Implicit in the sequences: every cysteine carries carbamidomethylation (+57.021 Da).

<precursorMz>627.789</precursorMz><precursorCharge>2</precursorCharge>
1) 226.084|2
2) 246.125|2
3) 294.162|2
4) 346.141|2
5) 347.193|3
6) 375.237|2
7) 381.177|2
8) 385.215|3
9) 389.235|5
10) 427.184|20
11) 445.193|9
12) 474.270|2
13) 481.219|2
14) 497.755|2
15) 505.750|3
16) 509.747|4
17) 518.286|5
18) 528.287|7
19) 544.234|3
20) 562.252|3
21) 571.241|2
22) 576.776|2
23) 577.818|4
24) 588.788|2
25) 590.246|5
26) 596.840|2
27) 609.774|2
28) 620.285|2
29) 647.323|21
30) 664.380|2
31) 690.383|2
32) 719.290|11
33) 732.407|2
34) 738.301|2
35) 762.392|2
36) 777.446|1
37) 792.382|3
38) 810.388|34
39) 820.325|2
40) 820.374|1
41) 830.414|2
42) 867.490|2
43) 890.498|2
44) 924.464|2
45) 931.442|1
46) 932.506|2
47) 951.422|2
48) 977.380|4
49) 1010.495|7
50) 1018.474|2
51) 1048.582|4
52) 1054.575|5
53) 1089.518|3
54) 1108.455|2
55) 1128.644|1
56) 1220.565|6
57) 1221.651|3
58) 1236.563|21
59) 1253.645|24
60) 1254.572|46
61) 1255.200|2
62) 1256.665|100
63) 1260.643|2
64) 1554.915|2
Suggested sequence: EDK[Lactyl]YEEEIK
Estimated confidence: probable, 90%
Elemental formula: C54H83N11O23
Share of listed intensity explained: 41%
Bond coverage: 6 of 8
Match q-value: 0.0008
Order not shown by the fragments: E1-D2, E7-I8
Fragment matches: 1254.57 is p, 810.39 is y6, 647.32 is y5, 427.18 is b3-H2O, 719.29 is b5-H2O, 445.19 is b3, 1010.50 is y7, 590.25 is b4-H2O, 389.24 is y3, 518.29 is y4, 977.38 is b7-H2O, 505.75 is y7++, 792.38 is y6-H2O, 1108.46 is b8

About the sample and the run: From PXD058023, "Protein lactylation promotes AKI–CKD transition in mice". This one is from Mus musculus. The sample: material: kidney. The protease here was trypsin. The instrument used was timsTOF Pro. Fragment m/z values are singly charged equivalents where a charge could be assigned, and as recorded otherwise.